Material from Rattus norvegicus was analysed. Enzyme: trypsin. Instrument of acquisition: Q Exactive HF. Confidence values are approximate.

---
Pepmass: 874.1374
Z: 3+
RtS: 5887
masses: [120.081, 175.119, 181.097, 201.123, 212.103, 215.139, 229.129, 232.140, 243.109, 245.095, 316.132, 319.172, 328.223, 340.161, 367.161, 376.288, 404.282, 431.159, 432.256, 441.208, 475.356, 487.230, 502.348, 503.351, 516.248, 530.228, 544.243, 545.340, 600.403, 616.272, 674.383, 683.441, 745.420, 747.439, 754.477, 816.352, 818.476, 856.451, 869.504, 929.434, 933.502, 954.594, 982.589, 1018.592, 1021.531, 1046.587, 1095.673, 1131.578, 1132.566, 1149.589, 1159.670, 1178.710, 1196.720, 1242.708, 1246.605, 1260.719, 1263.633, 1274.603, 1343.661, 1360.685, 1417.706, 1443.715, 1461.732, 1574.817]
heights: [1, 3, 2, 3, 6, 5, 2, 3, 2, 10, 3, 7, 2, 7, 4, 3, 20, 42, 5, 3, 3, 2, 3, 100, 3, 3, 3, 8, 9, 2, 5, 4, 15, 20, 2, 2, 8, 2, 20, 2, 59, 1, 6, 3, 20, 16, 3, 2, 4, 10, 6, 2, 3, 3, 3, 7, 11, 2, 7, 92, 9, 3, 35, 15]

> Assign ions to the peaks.
imm. F 120.081
y1 175.119
LS internal 201.123
PN internal 212.103
IT internal 215.139
y2 232.140
NQ internal 243.109
PM[+15.9949] internal 245.095
PM[+15.9949]A internal 316.132
y3 319.172
IIT internal 328.223
PNQ internal 340.161
a1 376.288
b1 404.282
PM[+15.9949]AD internal 431.159
y4 432.256
TPNQ internal 441.208
a2 475.356
PNQF internal 487.230
b2 503.351
PM[+15.9949]ADI internal 544.243
y5 545.340
b3 600.403
PNQFE internal 616.272
y6 674.383
b4-CH4SO 683.441
y7 745.420
b4 747.439
b5-CH4SO 754.477
b5 818.476
y8-H2O 856.451
b6-CH4SO 869.504
b6 933.502
b7-CH4SO 982.589
a7 1018.592
y9 1021.531
b7 1046.587
b8-CH4SO 1095.673
y10-H2O 1131.578
y10-NH3 1132.566
y10 1149.589
b8 1159.670
b9-CH4SO 1196.720
b9-H2O 1242.708
y11-NH3 1246.605
b9 1260.719
y11 1263.633
y12-NH3 1343.661
y12 1360.685
y13-H2O 1443.715
y13 1461.732
y14 1574.817

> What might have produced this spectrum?
[+304.2071]-VVPM[+15.9949]ADIITPNQFEAELLSGR
Reliability: 0.99

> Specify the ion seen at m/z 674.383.
The peak at m/z 674.383 is y6: the last 6 residues (ELLSGR), charge 1+.